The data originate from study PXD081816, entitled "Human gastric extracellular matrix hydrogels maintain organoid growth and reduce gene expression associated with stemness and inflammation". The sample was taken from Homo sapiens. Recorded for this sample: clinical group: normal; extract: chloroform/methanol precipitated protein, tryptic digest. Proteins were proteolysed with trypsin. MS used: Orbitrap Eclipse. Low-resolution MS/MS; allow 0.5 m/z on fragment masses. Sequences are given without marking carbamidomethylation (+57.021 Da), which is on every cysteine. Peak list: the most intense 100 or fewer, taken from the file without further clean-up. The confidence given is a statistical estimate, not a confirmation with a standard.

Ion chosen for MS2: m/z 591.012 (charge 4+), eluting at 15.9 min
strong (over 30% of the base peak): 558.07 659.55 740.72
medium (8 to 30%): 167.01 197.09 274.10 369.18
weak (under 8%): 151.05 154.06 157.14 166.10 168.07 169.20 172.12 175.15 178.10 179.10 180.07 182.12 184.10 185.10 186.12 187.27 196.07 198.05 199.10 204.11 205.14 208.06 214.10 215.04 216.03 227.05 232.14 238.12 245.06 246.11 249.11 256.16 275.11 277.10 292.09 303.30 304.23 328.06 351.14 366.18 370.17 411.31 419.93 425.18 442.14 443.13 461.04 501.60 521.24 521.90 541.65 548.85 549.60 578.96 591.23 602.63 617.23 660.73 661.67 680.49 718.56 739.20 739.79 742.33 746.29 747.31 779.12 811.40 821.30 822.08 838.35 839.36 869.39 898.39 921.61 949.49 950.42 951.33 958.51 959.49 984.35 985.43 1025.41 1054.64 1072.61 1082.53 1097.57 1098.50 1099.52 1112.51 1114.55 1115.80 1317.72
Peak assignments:
y11 2+: 740.72
b10 2+: 659.55
y4-H2O 2+: 274.10
Possible sequences:
1. SYPLCPYCYNHPPFRDM(+15.99)K (prob. 75%)
Neutral mass: 2360.019 Da